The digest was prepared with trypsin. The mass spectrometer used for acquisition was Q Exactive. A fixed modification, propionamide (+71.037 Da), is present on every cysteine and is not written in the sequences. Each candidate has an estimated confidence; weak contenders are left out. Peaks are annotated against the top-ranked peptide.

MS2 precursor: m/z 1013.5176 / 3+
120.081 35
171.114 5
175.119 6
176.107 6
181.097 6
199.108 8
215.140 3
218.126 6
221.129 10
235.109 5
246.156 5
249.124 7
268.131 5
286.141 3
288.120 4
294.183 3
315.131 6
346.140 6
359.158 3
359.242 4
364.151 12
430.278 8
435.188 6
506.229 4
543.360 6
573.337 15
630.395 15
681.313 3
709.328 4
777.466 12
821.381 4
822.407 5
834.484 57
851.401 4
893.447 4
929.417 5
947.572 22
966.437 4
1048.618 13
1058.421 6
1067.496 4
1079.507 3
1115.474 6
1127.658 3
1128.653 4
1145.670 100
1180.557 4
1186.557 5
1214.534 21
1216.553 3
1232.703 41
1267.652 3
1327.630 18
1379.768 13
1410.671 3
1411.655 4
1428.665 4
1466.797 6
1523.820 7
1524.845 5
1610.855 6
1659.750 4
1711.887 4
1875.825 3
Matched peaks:
immonium F	120.081
int LG	171.114
y1	175.119
int PT-H2O	181.097
int PT	199.108
int IT	215.140
a2	221.129
int SF	235.109
y2	246.156
b2	249.124
int EGV-H2O	268.131
int EGV	286.141
int TDA	288.120
int DAAG	315.131
b3-H2O	346.140
int TDAA	359.158
y3	359.242
b3	364.151
y4	430.278
b4	435.188
b5	506.229
y5	543.360
y11 2+	573.337
y6	630.395
y7	777.466
b17-H2O 2+	821.381
y8	834.484
b9	929.417
y9	947.572
y10	1048.618
b11	1115.474
y11-H2O	1127.658
y11-NH3	1128.653
y11	1145.670
a12	1186.557
b12	1214.534
y12	1232.703
b13	1327.630
y13	1379.768
b14-H2O	1410.671
b14-NH3	1411.655
b14	1428.665
y14	1466.797
y15	1523.820
y16	1610.855
b17	1659.750
y17	1711.887
Candidates, best first:
- FTDAAGQTHEGVITSGSFSPTLGFSIALAR - 0.99
Modified residues: none; Molecular formula: C135H208N36O44; Monoisotopic mass: 3037.5145 Da; Matched intensity: 89%; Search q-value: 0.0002; Order not shown by the fragments: F1-T2, G6-H9, E10-G11